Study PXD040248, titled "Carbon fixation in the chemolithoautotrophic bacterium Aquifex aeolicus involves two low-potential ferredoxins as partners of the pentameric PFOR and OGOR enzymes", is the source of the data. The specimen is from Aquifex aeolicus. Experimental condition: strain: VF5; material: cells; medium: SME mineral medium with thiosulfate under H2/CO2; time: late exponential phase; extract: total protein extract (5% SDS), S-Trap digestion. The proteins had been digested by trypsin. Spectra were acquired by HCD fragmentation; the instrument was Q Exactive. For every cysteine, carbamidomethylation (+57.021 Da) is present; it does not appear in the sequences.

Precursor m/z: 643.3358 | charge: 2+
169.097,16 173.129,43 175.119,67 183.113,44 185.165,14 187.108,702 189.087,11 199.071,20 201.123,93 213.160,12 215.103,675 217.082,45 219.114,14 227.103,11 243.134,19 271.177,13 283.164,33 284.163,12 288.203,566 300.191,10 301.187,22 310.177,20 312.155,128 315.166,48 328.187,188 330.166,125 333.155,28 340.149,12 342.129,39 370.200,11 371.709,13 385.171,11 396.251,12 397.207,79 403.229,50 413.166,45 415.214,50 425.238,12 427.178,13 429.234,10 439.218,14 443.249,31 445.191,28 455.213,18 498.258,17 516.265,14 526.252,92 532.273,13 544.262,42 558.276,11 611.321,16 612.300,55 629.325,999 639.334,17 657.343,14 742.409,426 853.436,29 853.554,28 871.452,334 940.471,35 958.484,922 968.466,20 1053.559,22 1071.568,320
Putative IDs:
1. DVLSELPEDIR [0.99]
Elemental formula: C55H92N14O21; Error: +0.7 ppm; Intensity explained: 95%; Bonds covered: 9 of 10; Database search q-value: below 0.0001; Protein: DUF2267 domain-containing protein (aq_888, O67038); Measured neutral mass: 1284.657 Da
Ion assignments:
y1	175.119
y2	288.203
y3	403.229
y4	532.273
y5	629.325
y5++	315.166
y6	742.409
y6++	371.709
y7	871.452
y8	958.484
y9	1071.568
b2	215.103
b3	328.187
b4	415.214
b5	544.262
b6	657.343
y2-NH3	271.177
y5-H2O	611.321
y5-NH3	612.300
y7-H2O	853.436
y8-H2O	940.471
y9-H2O	1053.559
b3-H2O	310.177
b4-H2O	397.207
b5-H2O	526.252
b6-H2O	639.334
a2	187.108
a3	300.191
a5	516.265
int LS-CO	173.129
int LS-H2O	183.113
int VL-CO	185.165
int SE-CO	189.087
int SE-H2O	199.071
int LS	201.123
int VL	213.160
int SE	217.082
int PE	227.103
int EL	243.134
int LSE-H2O	312.155
int LSE	330.166
int PED	342.129
int VLSE	429.234
int LSEL	443.249
int LPED	455.213